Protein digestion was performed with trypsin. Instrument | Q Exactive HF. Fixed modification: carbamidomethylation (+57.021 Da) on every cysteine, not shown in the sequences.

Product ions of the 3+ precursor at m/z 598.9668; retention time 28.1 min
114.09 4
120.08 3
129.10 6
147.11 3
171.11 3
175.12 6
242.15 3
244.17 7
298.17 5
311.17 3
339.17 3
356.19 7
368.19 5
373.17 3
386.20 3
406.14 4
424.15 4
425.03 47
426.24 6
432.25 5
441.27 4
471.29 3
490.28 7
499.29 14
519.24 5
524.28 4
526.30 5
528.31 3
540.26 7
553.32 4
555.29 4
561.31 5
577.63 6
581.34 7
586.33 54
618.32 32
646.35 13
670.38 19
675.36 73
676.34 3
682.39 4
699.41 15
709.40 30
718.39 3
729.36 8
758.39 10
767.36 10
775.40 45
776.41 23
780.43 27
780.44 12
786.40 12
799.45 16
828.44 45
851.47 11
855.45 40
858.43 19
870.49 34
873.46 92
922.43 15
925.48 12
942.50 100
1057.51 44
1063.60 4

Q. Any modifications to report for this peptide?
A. Yes, it carries oxidation on M7.

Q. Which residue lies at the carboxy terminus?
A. Arginine, written R.

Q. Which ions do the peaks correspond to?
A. [(175.12, "y1 +R"), (490.28, "y4 +AIM"), (561.31, "y5 +A"), (675.36, "y7 +GG"), (776.41, "y8 +T"), (873.46, "y9 +P"), (386.20, "b3 +KEQ"), (499.29, "b4 +I"), (646.35, "b5 +F"), (775.40, "b6 +E"), (922.43, "b7 +M(ox)"), (758.39, "y8-H2O"), (855.45, "y9-H2O"), (368.19, "b3-H2O"), (471.29, "a4"), (577.63, "p-CH4SO+++"), (406.14, "internal FEM(ox)-H2O"), (424.15, "internal FEM(ox)"), (120.08, "Imm-F")]

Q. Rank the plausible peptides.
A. KEQIFEM(ox)PTGGAAIMR, confident

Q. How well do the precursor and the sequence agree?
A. The calculated value is m/z 598.9674, and the resulting error is -1.0 ppm.

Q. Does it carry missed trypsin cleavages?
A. missed=1; after K1.